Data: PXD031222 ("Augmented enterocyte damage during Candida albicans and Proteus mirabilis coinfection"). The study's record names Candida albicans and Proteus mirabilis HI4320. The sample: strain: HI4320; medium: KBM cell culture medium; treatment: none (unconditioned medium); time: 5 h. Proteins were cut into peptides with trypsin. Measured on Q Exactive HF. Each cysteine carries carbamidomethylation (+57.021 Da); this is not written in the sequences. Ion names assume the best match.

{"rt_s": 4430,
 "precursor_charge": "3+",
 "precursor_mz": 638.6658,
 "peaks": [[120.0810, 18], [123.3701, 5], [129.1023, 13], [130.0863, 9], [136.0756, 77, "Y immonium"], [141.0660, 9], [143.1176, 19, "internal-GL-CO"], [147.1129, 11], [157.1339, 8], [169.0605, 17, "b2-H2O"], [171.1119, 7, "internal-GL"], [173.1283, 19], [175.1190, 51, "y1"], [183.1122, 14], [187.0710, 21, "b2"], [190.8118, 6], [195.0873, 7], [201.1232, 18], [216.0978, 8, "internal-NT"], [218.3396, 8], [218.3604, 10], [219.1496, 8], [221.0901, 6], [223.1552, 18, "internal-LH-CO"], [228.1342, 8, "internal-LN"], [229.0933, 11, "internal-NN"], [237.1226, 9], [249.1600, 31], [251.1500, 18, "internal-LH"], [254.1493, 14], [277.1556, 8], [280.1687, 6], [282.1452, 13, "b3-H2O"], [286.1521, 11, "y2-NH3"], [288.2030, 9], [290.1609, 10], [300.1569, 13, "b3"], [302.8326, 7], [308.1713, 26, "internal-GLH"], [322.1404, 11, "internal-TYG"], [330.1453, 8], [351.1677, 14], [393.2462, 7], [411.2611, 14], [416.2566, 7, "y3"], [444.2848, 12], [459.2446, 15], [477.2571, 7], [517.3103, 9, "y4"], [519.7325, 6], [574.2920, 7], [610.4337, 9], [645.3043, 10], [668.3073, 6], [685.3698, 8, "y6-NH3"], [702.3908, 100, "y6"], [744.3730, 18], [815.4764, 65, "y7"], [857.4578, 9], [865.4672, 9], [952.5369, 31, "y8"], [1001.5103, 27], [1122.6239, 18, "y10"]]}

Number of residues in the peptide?
Residue count: 17.

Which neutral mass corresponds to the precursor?
Take the m/z, subtract 1.00728, multiply what remains by 3, and you get 1912.976 Da.

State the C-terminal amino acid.
Arginine, R.

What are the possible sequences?
EGLNNTYGLHIGQTLQR, secure, 99%

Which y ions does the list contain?
y1, y3, y4, y6, y7, y8 and y10.

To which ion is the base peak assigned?
Peak m/z 702.3908 -> y6: the last 6 residues (GQTLQR), charge 1+.

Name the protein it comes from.
UPF0597 protein PMI0145 (PMI0145, B4EU83, Proteus mirabilis), residues 218 to 234.